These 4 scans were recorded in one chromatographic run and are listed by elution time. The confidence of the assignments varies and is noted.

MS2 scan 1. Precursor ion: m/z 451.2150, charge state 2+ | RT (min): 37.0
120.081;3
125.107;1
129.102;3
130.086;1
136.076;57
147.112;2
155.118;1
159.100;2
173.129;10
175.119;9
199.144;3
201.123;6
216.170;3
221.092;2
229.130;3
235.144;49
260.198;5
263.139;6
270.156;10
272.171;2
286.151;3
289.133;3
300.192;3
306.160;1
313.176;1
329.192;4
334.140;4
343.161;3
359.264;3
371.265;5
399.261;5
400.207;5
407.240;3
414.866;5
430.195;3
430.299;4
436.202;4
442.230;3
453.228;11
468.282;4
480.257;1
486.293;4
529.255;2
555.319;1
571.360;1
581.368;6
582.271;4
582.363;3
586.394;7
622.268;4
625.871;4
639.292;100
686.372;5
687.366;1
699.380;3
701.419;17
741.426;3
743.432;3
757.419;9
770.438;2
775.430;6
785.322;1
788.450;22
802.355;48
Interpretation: VYGEFMR
Estimated confidence: 0.99
Also possible: none
Elemental formula: C41H60N10O11S
Theoretical neutral mass: 900.4164 Da
Backbone bonds with an ion: 6 of 6
Protein's organism: Homo sapiens
Peak identities: {"175.119": "y1", "306.160": "y2", "453.228": "y3", "582.271": "y4", "639.292": "y5", "802.355": "y6", "263.139": "b2", "289.133": "y2-NH3", "436.202": "y3-NH3", "622.268": "y5-NH3", "785.322": "y6-NH3", "235.144": "a2", "221.092": "internal-YG", "334.140": "internal-GEF", "120.081": "imm. F", "136.076": "imm. Y"}

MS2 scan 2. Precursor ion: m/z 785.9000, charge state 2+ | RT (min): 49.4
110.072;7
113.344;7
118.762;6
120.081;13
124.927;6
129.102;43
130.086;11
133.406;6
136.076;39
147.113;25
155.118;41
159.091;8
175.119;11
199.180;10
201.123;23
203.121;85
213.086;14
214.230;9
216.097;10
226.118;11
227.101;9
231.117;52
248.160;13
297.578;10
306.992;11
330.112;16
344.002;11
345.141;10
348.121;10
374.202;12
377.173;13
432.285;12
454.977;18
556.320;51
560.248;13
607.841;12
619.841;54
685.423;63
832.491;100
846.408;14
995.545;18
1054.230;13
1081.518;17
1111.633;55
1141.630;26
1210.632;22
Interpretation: VMETNYFGPVALTK at M+1
Estimated confidence: 0.90
Also possible: none
Elemental formula: C72H112N16O21S
Theoretical neutral mass: 1568.7909 Da
Backbone bonds with an ion: 8 of 13
Protein's organism: Homo sapiens
Peak identities: {"147.113": "y1", "248.160": "y2", "432.285": "y4", "685.423": "y7", "832.491": "y8", "995.545": "y9", "1210.632": "y11", "231.117": "b2", "129.102": "y1-H2O", "130.086": "y1-NH3", "203.121": "a2", "216.097": "internal-TN", "345.141": "internal-ETN", "120.081": "imm. F", "136.076": "imm. Y"}

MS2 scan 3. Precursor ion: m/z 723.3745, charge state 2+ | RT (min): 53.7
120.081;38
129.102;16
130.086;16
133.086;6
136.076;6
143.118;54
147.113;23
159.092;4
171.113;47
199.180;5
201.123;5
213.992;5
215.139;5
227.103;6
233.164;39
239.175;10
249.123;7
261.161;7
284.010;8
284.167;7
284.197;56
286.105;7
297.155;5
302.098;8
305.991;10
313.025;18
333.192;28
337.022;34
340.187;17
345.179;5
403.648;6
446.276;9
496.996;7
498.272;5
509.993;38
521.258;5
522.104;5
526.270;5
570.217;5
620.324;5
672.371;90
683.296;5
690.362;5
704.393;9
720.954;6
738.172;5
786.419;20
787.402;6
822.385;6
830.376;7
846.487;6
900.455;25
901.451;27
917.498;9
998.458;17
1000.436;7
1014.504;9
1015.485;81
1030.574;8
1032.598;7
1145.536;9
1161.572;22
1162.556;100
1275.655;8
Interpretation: GIIFNN[Deamidated]NPELWK
Estimated confidence: 0.40
Also possible: GIIFN[Deamidated]NNPELWK [0.30]; GIIFNNN[Deamidated]PELWK [0.25]
Protein's organism: Homo sapiens
Peak identities (top candidate): {"147.113": "y1", "333.192": "y2", "446.276": "y3", "672.371": "y5", "786.419": "y6", "1015.485": "y8", "1162.556": "y9", "171.113": "b2", "284.197": "b3", "129.102": "y1-H2O", "130.086": "y1-NH3", "998.458": "y8-NH3", "1145.536": "y9-NH3", "143.118": "a2", "227.103": "internal-PE", "233.164": "internal-IF-CO", "261.161": "internal-IF", "340.187": "internal-PEL", "526.270": "internal-PELW", "120.081": "imm. F", "159.092": "imm. W"}

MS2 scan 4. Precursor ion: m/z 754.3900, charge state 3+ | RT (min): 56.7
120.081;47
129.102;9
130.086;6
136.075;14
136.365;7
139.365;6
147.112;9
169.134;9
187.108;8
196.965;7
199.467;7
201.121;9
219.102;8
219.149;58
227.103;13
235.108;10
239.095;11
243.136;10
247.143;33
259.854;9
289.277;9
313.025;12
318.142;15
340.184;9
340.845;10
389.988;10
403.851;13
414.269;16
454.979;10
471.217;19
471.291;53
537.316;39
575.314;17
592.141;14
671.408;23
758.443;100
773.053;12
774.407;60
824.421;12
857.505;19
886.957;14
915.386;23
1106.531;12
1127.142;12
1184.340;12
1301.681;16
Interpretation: FVLEPELMSGANDVSSLGPVAK at M+1
Estimated confidence: 0.90
Also possible: none
Elemental formula: C100H162N24O33S
Theoretical neutral mass: 2259.1457 Da
Backbone bonds with an ion: 8 of 21
Protein's organism: Homo sapiens
Peak identities: {"147.112": "y1", "414.269": "y4", "471.291": "y5", "671.408": "y7", "758.443": "y8", "857.505": "y9", "1301.681": "y14", "247.143": "b2", "129.102": "y1-H2O", "130.086": "y1-NH3", "201.121": "y2-NH3", "219.149": "a2", "187.108": "internal-VS", "227.103": "internal-EP", "243.136": "internal-LE", "340.184": "internal-LEP", "120.081": "imm. F"}

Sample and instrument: Species of origin: Homo sapiens. Proteins were proteolysed with trypsin. Precursor fragmentation: HCD.